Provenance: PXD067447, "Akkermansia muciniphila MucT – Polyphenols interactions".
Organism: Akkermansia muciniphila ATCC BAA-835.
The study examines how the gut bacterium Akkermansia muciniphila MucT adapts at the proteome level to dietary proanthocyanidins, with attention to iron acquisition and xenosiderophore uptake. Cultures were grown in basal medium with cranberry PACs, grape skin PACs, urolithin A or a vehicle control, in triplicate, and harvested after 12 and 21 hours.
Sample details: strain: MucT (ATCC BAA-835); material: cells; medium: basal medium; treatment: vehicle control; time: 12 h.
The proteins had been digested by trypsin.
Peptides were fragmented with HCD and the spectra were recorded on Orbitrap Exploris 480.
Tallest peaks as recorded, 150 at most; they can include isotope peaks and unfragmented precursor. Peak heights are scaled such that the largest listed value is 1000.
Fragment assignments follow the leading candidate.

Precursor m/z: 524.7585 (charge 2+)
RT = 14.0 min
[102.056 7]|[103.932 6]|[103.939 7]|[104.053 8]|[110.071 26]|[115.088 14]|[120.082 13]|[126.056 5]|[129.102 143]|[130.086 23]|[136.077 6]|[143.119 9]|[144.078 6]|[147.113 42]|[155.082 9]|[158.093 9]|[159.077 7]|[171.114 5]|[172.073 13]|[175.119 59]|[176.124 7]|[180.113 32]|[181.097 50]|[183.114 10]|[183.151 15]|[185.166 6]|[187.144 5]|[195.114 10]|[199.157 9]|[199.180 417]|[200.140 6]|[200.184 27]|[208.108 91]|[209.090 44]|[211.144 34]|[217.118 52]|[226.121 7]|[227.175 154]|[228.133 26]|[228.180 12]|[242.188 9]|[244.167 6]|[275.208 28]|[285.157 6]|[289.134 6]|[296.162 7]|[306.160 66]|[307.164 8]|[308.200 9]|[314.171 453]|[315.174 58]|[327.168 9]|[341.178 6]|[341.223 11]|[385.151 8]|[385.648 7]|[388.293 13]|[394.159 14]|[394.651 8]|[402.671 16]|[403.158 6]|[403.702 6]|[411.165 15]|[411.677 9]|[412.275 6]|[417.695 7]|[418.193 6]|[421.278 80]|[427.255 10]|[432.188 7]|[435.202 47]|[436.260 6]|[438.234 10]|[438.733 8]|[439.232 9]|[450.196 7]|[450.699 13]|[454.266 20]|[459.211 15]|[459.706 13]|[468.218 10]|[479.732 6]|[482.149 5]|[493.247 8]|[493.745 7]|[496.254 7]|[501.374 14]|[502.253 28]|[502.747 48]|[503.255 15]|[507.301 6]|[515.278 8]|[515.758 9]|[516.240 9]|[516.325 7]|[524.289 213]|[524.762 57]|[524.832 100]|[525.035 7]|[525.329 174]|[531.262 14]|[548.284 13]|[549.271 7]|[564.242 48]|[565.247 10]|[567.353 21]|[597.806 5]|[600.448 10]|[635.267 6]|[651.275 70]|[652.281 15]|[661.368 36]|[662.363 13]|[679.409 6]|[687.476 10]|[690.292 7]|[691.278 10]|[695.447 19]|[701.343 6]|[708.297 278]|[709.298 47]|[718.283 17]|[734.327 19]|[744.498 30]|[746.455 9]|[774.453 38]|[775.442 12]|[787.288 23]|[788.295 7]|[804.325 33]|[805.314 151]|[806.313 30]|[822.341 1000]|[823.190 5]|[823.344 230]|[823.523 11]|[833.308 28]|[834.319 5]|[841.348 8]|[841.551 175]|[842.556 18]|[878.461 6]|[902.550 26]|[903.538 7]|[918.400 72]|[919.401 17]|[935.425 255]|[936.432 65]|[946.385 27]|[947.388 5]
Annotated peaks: 175.119 y1, 306.160 y2, 435.202 y3, 564.242 y4, 651.275 y5, 708.297 y6, 822.341 y7, 411.677 y7^2, 935.425 y8, 468.218 y8^2, 227.175 b2, 158.093 y1-17, 289.134 y2-17, 690.292 y6-18, 691.278 y6-17, 804.325 y7-18, 805.314 y7-17, 402.671 y7-18^2, 403.158 y7-17^2, 918.400 y8-17, 459.211 y8-18^2, 459.706 y8-17^2, 199.180 a2, 515.758 precursor-18^2, 516.240 precursor-17^2, 144.078 int NG-28, 172.073 int NG, 200.140 int LN-28, 228.133 int LN, 285.157 int LNG, 102.056 imm(E), 104.053 imm(M), 176.124 y1 iso1, 200.184 a2 iso1, 228.180 b2 iso1, 307.164 y2 iso1, 565.247 y4 iso1, 652.281 y5 iso1, 709.298 y6 iso1, 806.313 y7-17 iso1, 823.344 y7 iso1, 919.401 y8-17 iso1, 936.432 y8 iso1
Putative peptide: ILNGSEEMR [0.99]
PTMs: none
Molecular formula: C42H73N13O16S
Monoisotopic mass: 1047.5019 Da
Precursor error: +0.5 ppm
Bonds covered: 8 of 8
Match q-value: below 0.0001
Taxon: Akkermansia muciniphila
Order not fixed by the main ion series: none